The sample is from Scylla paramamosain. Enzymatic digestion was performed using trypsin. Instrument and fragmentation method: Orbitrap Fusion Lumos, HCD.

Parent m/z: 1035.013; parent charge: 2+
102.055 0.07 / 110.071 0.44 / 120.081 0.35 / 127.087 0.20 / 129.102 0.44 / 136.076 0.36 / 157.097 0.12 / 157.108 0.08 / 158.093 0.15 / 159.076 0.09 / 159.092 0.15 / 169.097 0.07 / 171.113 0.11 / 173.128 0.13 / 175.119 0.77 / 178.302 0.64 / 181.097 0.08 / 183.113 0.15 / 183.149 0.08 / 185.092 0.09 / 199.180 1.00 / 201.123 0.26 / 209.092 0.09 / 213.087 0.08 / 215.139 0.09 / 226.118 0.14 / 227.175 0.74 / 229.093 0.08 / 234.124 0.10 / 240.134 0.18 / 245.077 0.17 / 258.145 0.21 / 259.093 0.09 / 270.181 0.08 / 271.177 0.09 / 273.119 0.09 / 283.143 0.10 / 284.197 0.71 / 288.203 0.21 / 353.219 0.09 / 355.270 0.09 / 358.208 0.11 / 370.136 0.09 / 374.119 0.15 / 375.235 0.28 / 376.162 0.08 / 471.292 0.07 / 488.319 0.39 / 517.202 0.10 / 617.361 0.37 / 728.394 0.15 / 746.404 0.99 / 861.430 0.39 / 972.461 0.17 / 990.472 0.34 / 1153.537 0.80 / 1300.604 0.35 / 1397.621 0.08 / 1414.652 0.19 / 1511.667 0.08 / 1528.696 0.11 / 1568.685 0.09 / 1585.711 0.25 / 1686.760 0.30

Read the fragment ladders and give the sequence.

A neutral mass of 2068.011 Da follows from the precursor at m/z 1035.013 with charge 2+.

The y-ion series, read from the C-terminus, with a start of 19.018 (water plus a proton):
y1 175.119: +156.101 = R
y2 288.203: +113.084 = L/I
y3 375.235: +87.032 = S
y4 488.319: +113.084 = L/I
y5 617.361: +129.042 = E
y6 746.404: +129.043 = E
y7 861.430: +115.026 = D
y8 990.472: +129.042 = E
y9 1153.537: +163.065 = Y
y10 1300.604: +147.067 = F
y11 1414.652: +114.048 = N
y12 1528.696: +114.044 = N
y13 1585.711: +57.015 = G
y14 1686.760: +101.049 = T
From the final y ion to the whole peptide (MH+): 382.26 = an unresolved gap

b series, read from the N-terminus, starting from a proton (1.007):
b2 227.175: +226.168 = possibly L/I + L/I
b3 284.197: +57.022 = G

Between the cleavages of b 284.197 and y 1686.760, by the precursor mass: 99.07 = V

Together the steps give [gap 226.168]GVTGNNFYEDEELSLR, with each open stretch written as its mass. Leu and Ile weigh the same, so both are written L.

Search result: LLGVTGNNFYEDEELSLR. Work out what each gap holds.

LL weighs 226.168, for the gap of 226.168.
Its calculated mass is 2068.011 Da, and the precursor gives 2068.011.

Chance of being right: 99%
Fragment ions: 102.055 imm E, 120.081 imm F, 129.102 internal-GV-CO, 136.076 imm Y, 157.097 internal-GV, 157.108 y1-H2O, 158.093 y1-NH3, 159.076 internal-TG, 171.113 internal-LG, 173.128 internal-VT-CO, 175.119 y1, 183.113 internal-VT-H2O, 199.180 a2, 201.123 internal-VT, 227.175 b2, 229.093 internal-NN, 240.134 internal-GVT-H2O, 245.077 internal-ED, 258.145 internal-GVT, 259.093 internal-EE, 270.181 internal-LGV, 271.177 y2-NH3, 273.119 internal-TGN, 284.197 b3, 288.203 y2, 358.208 y3-NH3, 374.119 internal-EDE, 375.235 y3, 376.162 internal-NNF, 471.292 y4-NH3, 488.319 y4, 617.361 y5, 728.394 y6-H2O, 746.404 y6, 861.430 y7, 972.461 y8-H2O, 990.472 y8, 1153.537 y9, 1300.604 y10, 1397.621 y11-NH3, 1414.652 y11, 1511.667 y12-NH3, 1528.696 y12, 1568.685 y13-NH3, 1585.711 y13, 1686.760 y14